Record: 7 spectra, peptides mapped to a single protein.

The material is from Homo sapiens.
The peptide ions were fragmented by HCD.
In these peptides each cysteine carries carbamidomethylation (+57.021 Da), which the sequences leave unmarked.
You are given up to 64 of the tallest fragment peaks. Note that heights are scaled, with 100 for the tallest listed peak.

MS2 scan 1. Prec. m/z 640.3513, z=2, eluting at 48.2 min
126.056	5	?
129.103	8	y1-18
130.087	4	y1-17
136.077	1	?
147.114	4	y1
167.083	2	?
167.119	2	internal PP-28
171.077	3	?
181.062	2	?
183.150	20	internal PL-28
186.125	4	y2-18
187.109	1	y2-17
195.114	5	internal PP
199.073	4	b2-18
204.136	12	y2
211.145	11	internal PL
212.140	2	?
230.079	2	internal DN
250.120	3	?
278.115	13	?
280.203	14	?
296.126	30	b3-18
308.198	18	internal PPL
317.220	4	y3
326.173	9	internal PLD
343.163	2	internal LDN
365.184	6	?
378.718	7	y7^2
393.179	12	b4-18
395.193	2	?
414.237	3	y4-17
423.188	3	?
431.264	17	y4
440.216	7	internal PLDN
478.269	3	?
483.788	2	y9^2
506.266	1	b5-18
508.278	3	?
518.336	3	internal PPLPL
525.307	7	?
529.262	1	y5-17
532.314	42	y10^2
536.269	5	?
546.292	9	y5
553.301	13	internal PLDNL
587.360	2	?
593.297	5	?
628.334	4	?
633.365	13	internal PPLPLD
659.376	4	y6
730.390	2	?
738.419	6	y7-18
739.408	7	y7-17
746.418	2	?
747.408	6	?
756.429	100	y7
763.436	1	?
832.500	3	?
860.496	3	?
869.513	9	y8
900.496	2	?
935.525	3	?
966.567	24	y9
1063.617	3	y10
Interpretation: ESPPLPLDNLGK
How sure: 99%

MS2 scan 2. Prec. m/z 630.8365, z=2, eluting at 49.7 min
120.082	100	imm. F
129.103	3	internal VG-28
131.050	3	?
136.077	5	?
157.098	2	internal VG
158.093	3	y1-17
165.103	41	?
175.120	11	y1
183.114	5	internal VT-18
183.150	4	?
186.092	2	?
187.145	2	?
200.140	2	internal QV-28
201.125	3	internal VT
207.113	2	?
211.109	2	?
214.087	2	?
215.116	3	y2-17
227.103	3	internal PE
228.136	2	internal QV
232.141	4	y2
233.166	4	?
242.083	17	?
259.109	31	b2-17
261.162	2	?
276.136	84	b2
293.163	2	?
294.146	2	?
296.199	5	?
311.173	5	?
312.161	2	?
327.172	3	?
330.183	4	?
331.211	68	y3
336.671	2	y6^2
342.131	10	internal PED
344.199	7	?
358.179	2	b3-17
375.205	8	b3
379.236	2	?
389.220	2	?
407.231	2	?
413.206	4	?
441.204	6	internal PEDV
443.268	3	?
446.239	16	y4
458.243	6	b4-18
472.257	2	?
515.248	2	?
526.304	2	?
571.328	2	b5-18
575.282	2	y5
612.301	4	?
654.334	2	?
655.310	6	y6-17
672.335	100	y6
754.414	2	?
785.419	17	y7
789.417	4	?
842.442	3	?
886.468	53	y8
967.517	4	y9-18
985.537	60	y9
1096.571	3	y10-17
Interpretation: FQVTLPEDVGR
How sure: 99%

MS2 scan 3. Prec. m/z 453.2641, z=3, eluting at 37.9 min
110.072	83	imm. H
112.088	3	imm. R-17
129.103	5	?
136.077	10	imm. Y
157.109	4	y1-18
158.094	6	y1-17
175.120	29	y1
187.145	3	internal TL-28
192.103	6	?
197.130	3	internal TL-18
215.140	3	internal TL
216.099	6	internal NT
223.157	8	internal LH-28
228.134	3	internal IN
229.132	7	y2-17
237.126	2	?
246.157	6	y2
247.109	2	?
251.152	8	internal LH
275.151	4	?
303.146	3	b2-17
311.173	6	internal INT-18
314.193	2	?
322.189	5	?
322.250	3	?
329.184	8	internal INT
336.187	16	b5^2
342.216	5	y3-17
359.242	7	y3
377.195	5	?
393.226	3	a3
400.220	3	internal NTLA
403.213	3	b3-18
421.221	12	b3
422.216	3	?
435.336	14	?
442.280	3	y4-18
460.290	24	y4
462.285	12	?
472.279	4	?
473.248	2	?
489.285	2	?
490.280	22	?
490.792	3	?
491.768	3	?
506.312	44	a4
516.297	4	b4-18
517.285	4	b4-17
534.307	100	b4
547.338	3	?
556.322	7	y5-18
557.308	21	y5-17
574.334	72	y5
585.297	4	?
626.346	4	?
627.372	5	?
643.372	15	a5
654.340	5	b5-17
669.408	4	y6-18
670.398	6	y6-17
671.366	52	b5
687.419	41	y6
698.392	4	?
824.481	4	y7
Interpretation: RYTLHINTLAR
How sure: 99%

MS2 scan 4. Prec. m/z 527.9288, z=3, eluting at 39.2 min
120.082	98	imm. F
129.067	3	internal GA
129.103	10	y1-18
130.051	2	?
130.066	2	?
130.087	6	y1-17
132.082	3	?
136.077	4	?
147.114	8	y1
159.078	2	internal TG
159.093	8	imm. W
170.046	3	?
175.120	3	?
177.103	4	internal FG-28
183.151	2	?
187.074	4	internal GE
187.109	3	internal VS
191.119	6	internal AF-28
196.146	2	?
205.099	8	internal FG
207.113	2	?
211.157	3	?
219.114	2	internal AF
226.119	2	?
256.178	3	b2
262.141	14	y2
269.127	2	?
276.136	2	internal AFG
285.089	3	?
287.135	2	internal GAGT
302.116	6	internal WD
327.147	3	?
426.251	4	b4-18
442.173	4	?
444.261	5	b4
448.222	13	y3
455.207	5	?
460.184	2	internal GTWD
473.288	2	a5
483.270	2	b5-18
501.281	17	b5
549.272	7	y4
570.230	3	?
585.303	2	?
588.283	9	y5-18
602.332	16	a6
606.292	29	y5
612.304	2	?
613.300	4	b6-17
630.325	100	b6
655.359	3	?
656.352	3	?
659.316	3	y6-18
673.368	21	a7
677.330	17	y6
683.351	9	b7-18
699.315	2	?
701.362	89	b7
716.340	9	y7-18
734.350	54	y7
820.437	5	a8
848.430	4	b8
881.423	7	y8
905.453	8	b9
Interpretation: RVSTGEAFGAGTWDK
How sure: 99%

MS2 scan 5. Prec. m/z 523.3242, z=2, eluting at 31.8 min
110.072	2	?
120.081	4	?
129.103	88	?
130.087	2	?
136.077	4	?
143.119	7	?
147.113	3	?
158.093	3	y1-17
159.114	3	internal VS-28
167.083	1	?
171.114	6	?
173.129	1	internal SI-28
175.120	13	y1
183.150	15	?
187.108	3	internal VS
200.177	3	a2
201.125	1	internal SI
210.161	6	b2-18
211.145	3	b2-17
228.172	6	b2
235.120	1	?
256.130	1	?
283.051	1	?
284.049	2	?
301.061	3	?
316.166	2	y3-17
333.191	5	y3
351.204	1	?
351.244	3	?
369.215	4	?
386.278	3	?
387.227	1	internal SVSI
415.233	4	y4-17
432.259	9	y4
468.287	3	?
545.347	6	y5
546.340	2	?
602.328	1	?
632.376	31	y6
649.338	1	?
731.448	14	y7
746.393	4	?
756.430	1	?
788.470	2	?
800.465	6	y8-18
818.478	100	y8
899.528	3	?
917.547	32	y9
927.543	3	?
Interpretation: KVSVSIVGTR
How sure: 99%

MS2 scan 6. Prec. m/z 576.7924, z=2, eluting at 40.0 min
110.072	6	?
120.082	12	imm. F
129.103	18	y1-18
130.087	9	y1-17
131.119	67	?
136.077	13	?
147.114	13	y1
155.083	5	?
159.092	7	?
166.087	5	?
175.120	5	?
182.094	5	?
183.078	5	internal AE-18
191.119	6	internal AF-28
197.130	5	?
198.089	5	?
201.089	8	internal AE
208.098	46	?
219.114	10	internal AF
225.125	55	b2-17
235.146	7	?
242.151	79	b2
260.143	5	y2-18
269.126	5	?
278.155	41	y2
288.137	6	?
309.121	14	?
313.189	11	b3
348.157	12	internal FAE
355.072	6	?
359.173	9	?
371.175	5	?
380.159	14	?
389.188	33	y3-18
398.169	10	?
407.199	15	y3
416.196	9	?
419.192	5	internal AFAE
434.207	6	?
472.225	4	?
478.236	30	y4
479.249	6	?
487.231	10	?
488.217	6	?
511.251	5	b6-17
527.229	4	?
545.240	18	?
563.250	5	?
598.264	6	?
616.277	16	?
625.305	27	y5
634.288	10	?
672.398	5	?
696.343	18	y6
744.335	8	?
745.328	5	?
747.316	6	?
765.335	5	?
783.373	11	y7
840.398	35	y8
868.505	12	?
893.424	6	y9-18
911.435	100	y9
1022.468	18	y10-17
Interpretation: LQAGSAFAEMK
How sure: 99%

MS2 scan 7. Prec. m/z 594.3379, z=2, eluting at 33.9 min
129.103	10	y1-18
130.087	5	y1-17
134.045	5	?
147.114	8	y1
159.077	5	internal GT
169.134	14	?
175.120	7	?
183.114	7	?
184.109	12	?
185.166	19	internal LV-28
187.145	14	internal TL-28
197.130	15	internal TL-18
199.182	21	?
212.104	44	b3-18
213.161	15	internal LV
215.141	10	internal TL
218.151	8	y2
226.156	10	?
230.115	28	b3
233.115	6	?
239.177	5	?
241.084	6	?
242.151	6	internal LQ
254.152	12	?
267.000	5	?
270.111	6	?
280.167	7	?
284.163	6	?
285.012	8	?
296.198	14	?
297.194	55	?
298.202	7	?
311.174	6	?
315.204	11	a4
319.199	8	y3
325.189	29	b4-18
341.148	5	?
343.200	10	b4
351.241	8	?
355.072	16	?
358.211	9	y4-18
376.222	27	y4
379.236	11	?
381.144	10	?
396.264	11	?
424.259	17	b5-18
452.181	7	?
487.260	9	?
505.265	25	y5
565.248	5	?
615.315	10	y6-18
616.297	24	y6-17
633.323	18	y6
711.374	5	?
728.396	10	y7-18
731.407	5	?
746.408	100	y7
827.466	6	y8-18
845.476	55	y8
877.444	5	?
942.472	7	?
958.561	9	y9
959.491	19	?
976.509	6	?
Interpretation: AGTLVLQEGTAK
How sure: 99%

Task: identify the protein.
Polyunsaturated fatty acid lipoxygenase ALOX15B (ALOX15B, O15296).

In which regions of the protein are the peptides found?
RVSTGEAFGAGTWDK (7-21), KVSVSIVGTR (21-30), ESPPLPLDNLGK (32-43), FQVTLPEDVGR (53-63), AGTLVLQEGTAK (113-124), LQAGSAFAEMK (186-196), RYTLHINTLAR (407-417).

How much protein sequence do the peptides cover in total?
12%, that is 81 of 676 residues.